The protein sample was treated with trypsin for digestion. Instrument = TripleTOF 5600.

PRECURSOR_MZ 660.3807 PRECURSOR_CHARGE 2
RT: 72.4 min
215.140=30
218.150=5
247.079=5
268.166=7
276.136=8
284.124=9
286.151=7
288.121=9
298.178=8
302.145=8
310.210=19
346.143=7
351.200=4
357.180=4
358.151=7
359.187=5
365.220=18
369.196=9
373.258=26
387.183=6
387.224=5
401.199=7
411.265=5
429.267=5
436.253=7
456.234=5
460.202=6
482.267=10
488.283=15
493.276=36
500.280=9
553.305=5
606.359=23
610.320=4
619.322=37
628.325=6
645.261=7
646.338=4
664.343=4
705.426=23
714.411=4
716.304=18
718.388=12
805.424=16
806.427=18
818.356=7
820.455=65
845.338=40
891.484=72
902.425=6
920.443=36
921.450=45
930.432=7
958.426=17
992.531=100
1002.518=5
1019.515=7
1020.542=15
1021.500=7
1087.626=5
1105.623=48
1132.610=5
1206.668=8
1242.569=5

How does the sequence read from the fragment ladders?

The precursor has m/z 660.3807 and charge 2+, which gives a neutral mass of 1318.747 Da.

y ions, from the C-terminus, starting at water plus a proton (19.018):
y2 218.150: +199.132 = a gap that fits A + K (order open)
y3 365.220: +147.070 = F
y4 436.253: +71.033 = A
y5 493.276: +57.023 = G
y6 606.359: +113.083 = L/I
y7 705.426: +99.067 = V
y8 820.455: +115.029 = D
y9 891.484: +71.029 = A
y10 992.531: +101.047 = T
y11 1105.623: +113.092 = L/I
y12 1206.668: +101.045 = T
Remaining mass between the last y ion and MH+: 113.09 = L/I

We read the b series from the N-terminus, starting from a proton (1.007):
b2 215.140: +214.133 = a gap that fits L/I + T (order open)
b4 429.267: +214.127 = a gap that fits L/I + T (order open)
b? 714.411: +285.144 = a gap that fits E + R, or V + W (order open)

That gives LTLTADVLGAF<199.132>; these steps do not settle the rest. L is written for L/I.

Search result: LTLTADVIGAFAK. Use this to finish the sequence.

AK accounts for the 199.132 gap (calc. 199.132).
The whole peptide comes to 1318.750 Da, against 1318.747 measured.

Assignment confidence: 99%
Peak annotations:
215.140 b2
218.150 y2
276.136 GAF internal
310.210 b3-H2O
365.220 y3
387.224 TLTA internal
401.199 LTAD internal
411.265 b4-H2O
429.267 b4
436.253 y4
493.276 y5
606.359 y6
705.426 y7
714.411 b7
820.455 y8
891.484 y9
992.531 y10
1087.626 y11-H2O
1105.623 y11
1206.668 y12